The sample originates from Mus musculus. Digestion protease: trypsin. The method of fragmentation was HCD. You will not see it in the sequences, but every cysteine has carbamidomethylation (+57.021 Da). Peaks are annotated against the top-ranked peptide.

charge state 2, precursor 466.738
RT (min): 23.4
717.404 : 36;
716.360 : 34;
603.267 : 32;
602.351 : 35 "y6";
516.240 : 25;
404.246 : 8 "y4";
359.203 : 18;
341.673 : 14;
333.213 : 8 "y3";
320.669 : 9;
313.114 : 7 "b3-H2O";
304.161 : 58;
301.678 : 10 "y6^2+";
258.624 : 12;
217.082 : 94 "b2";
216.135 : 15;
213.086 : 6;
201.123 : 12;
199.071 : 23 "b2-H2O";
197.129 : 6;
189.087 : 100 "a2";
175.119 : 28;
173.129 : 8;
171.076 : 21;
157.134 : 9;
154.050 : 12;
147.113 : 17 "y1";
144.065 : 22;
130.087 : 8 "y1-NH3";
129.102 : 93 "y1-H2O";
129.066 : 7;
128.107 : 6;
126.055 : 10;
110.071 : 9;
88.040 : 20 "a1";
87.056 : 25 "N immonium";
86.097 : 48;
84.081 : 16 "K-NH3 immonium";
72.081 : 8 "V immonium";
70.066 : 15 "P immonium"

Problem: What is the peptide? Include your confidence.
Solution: DTNPTASVK
Certainty: 99%

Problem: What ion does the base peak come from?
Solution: That peak, m/z 189.087, is a2: the first 2 residues (DT), charge 1+, minus CO.

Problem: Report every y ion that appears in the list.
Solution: y1, y3, y4 and y6.

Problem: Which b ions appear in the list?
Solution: b2.

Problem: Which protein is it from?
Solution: Hexokinase HKDC1 (Hkdc1, Q91W97), residues 54 to 62.